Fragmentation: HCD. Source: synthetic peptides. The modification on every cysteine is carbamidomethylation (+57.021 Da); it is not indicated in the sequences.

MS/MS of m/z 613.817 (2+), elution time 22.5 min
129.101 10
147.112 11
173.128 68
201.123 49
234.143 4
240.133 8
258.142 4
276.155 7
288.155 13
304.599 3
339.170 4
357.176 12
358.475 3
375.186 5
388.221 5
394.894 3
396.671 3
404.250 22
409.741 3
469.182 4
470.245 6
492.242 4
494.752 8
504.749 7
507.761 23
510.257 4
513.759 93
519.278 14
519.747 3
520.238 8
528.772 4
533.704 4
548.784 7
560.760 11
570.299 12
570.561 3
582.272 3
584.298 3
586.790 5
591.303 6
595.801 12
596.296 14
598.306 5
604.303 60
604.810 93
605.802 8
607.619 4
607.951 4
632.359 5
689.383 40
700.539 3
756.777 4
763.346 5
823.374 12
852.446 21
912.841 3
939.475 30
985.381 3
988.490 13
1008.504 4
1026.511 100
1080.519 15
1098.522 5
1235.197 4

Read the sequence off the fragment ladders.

Precursor m/z 613.817 at 2+ works out to 1225.619 Da neutral mass.

Starting from water plus a proton (19.018), the y series reads from the C-terminus:
y1 147.112: +128.094 = K
y2 276.155: +129.043 = E
y3 404.250: +128.095 = K
y4 519.278: +115.028 = D
y5 632.359: +113.081 = L/I
y6 689.383: +57.024 = G
y7 852.446: +163.063 = Y
y8 939.475: +87.029 = S
y9 1026.511: +87.036 = S
Whole peptide (MH+) minus the last y ion: 200.12 = a gap that could be L/I + S, or T + V

b series from the N-terminal end, starting value H+ (1.007):
b2 201.123: +200.116 = a gap that could be L/I + S, or T + V
b3 288.155: +87.032 = S
b4 375.186: +87.031 = S
b(n) 823.374: +448.188 = an open gap
b(n) 1080.519: +257.145 = a gap that could be E + K, or R + T
Gap from the last b ion to MH+ - H2O: 128.10 = K

Reading, N- to C-terminus: (200.116 Da)SSYGLDKEK (unresolved stretches are given as masses). L is written for L/I.

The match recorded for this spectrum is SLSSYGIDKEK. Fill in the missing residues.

SL accounts for the 200.116 gap (calc. 200.116).
Its calculated mass is 1225.619 Da, and the precursor gives 1225.619.

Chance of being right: 99%
Marked peaks: 147.11 -> y1, 276.16 -> y2, 404.25 -> y3, 519.28 -> y4, 632.36 -> y5, 689.38 -> y6, 852.45 -> y7, 939.48 -> y8, 470.25 -> y8^2, 1026.51 -> y9, 513.76 -> y9^2, 570.30 -> y10^2, 201.12 -> b2, 288.16 -> b3, 375.19 -> b4, 823.37 -> b8, 1080.52 -> b10, 129.10 -> y1-18, 258.14 -> y2-18, 1008.50 -> y9-18, 504.75 -> y9-18^2, 357.18 -> b4-18, 520.24 -> b5-18, 173.13 -> a2, 604.81 -> precursor-18^2